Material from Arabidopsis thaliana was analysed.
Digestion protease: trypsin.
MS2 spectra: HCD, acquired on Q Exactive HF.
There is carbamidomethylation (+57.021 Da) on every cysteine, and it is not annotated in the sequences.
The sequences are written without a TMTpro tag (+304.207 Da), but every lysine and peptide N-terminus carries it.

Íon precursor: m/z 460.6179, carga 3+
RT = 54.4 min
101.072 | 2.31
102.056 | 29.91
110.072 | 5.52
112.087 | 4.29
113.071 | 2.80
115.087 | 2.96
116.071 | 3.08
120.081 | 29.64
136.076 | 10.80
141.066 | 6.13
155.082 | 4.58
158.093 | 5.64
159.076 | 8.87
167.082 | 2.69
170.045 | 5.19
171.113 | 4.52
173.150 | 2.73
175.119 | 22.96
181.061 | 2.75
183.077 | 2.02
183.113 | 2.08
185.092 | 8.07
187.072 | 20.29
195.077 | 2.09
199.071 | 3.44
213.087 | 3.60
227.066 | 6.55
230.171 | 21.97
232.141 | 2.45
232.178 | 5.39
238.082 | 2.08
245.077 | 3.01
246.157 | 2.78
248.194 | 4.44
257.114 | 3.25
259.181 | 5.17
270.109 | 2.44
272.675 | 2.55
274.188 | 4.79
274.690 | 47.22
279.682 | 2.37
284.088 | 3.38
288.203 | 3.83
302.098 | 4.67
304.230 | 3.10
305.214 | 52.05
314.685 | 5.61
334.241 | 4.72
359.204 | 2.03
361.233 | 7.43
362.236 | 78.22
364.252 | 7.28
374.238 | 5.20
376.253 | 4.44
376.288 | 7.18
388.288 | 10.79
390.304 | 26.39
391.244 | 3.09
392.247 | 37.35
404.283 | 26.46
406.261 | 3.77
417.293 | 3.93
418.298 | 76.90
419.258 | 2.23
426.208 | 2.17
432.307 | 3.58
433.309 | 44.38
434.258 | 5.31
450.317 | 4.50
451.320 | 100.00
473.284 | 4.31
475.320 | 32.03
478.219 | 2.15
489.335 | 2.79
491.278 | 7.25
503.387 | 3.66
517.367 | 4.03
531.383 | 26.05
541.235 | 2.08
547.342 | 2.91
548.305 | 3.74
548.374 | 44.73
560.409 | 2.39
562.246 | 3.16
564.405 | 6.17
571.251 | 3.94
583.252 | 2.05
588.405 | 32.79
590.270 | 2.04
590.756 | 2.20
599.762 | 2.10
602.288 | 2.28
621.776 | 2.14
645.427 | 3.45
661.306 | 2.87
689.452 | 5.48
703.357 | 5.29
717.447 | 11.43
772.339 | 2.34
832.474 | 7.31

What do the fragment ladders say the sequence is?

The precursor's neutral mass is 1378.832 Da, given m/z 460.6179 and charge 3+.

With a proton (1.007) as the starting point, the b ladder from the N-terminus reads:
b1 418.298: +417.291 = L/I with the terminal +304.21
b2 531.383: +113.085 = L/I
b3 588.405: +57.022 = G
b4 717.447: +129.042 = E
b5 832.474: +115.027 = D
Last b ion to MH+ minus water: 529.35 = a gap that could be K(+304.21) + P

Partial sequence: LLGED{529.35}. Leu and Ile weigh the same, so both are written L.

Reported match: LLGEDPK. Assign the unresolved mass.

- PK[TMTpro]: calculated 529.355, observed 529.35
Its calculated mass is 1378.832 Da, and the precursor gives 1378.832.

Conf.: probable
Labelled peaks: 451.320 y1 +K, 548.374 y2 +P, 274.690 y2^2, 418.298 b1 +L, 531.383 b2 +L, 588.405 b3 +G, 717.447 b4 +E, 832.474 b5 +D, 433.309 y1-18, 390.304 a1, 503.387 a2, 560.409 a3, 689.452 a4, 284.088 GED-18 internal, 302.098 GED internal, 102.056 immonium E, 305.214 whole tag